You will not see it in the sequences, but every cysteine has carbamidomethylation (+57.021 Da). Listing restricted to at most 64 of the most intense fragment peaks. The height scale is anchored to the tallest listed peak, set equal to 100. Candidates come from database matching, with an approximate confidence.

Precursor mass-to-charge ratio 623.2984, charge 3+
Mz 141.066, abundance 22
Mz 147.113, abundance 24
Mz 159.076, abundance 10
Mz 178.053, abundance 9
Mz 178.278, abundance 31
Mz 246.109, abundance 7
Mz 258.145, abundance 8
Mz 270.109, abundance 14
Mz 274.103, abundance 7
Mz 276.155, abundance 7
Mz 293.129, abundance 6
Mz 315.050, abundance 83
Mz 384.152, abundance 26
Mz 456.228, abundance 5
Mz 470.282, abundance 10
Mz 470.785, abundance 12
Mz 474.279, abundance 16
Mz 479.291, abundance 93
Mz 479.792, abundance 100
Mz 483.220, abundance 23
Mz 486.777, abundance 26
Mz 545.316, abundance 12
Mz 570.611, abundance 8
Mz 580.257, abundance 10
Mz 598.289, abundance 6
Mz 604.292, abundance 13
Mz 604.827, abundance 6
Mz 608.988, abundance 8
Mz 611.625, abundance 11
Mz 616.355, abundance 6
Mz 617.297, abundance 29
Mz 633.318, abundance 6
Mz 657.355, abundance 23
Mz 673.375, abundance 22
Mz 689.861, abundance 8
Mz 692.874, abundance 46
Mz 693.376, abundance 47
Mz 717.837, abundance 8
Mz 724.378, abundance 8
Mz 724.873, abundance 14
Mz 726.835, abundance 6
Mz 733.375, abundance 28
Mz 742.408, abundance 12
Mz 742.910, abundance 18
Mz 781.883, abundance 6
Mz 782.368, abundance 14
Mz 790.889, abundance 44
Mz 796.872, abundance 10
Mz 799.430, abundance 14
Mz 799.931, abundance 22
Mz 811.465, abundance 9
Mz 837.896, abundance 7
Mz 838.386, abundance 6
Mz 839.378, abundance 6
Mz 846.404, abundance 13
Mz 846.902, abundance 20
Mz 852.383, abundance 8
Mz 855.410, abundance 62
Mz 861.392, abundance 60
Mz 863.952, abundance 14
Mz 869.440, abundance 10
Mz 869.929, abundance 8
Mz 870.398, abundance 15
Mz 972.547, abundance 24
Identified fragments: 141.066 (b2-H2O) | 147.113 (y1) | 159.076 (b2) | 258.145 (y2-H2O) | 270.109 (b3-H2O) | 276.155 (y2) | 570.611 (y15+++) | 604.292 (y16+++) | 617.297 (p-H2O+++) | 633.318 (y11++) | 689.861 (y12++) | 717.837 (b13++) | 733.375 (y13++) | 781.883 (y14-H2O++) | 790.889 (y14++) | 796.872 (b15++) | 846.404 (y15-H2O++) | 846.902 (y15-NH3++) | 852.383 (b16-H2O++) | 855.410 (y15++) | 861.392 (b16++)
Candidate peptides: {"GTEDSLMGRTRETGTEK": "almost certain, 99%"}
Theoretical neutral mass: 1866.8742 Da | Precursor error: -0.4 ppm | Matched intensity: 32% | Bonds covered: 9 of 16 | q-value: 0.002 | Protein match: Rab11 family-interacting protein 1 (RAB11FIP1, Q6WKZ4) | Residues whose order the peaks leave open: M7-T13, G14-T15

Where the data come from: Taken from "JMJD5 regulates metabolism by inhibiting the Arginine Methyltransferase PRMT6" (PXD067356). The study covers Homo sapiens and Mus musculus. Enzyme used for proteolysis: trypsin. The mass spectrometer used was Orbitrap Fusion Lumos, with HCD as the fragmentation method.